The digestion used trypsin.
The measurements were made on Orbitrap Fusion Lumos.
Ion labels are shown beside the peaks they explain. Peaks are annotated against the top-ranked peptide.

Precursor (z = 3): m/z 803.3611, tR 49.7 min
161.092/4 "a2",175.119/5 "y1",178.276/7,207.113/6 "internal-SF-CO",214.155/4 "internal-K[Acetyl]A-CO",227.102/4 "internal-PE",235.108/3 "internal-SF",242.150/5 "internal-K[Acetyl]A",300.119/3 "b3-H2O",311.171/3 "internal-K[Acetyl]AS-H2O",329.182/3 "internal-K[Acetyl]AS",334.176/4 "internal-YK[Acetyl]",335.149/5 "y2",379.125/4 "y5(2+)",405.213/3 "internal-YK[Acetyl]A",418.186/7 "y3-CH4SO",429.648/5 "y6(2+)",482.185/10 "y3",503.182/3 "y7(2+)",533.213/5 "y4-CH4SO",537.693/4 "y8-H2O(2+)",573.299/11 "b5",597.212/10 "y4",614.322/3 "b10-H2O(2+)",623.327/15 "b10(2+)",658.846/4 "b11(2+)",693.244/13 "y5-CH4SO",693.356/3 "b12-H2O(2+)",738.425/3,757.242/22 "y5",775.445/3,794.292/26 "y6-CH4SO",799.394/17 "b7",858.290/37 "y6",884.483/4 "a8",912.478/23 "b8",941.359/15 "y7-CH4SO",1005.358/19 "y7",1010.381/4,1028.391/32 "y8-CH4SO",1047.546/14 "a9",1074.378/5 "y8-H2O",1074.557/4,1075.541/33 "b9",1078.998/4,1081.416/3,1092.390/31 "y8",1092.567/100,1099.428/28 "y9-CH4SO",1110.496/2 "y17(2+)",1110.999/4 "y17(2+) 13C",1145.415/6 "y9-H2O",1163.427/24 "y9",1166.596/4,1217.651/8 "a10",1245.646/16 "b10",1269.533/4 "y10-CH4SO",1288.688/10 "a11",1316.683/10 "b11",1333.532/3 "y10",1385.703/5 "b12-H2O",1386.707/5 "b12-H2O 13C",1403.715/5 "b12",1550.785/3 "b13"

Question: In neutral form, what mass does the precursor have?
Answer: It is 2407.061 Da, since (m/z − 1.00728) × 3 gives that value.

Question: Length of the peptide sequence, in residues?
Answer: 19 amino acid residues.

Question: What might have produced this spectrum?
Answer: TSEVRPELYK[Acetyl]ASFTC[Carbamidomethyl]DM[Oxidation]C[Carbamidomethyl]R
Reliability: 0.90

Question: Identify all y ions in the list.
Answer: y1, y2, y3, y4, y5, y6, y7, y8, y9, y10 and y17.

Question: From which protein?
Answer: DNA replication licensing factor MCM6 (MCM6, P53091), residues 297 to 315.